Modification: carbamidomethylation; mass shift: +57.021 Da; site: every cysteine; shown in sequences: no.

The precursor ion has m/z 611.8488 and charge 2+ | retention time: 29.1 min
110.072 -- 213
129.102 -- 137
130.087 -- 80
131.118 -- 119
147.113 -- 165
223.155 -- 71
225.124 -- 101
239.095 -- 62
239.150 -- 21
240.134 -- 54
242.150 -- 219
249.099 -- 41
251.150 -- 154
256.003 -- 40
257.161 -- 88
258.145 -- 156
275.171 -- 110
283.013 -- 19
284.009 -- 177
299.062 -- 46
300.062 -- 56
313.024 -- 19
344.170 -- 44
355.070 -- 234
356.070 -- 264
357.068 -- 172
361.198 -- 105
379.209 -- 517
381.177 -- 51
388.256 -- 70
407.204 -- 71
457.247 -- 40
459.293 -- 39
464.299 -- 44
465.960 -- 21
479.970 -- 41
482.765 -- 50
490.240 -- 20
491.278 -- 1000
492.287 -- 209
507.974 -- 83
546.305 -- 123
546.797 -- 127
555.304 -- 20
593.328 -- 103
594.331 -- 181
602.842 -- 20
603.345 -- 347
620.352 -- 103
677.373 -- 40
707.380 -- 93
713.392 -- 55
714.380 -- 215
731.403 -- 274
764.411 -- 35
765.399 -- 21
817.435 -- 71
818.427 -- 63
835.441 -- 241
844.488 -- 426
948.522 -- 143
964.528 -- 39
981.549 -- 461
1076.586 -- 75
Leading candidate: LQHLQGSALQK
Match probability: 0.99
Theoretical neutral mass: 1221.6830 Da
Precursor error: +0.1 ppm
Matched intensity: 72%
Cleavages seen: 10 of 10
Observed mass: 1221.683 Da
Residues whose order the peaks leave open: none
Matched peaks: y1 (147.11), y2 (275.17), y3 (388.26), y4 (459.29), y6 (603.35), y7 (731.40), y8 (844.49), y9 (981.55), y9^2+ (491.28), y10^2+ (555.30), b2 (242.15), b3 (379.21), b5 (620.35), b6 (677.37), b7 (764.41), b8 (835.44), b9 (948.52), b10 (1076.59), y1-18 (129.10), y1-17 (130.09), y2-18 (257.16), y2-17 (258.15), y7-18 (713.39), y7-17 (714.38), y9-17 (964.53), y9-17^2+ (482.77), y10-18^2+ (546.31), y10-17^2+ (546.80), b2-17 (225.12), b3-18 (361.20), b8-18 (817.44), precursor-18^2+ (602.84), HL-28 internal (223.16), HL internal (251.15), H immonium (110.07)

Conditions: The sample derives from Homo sapiens. Proteolytic enzyme: trypsin. Fragmentation | HCD.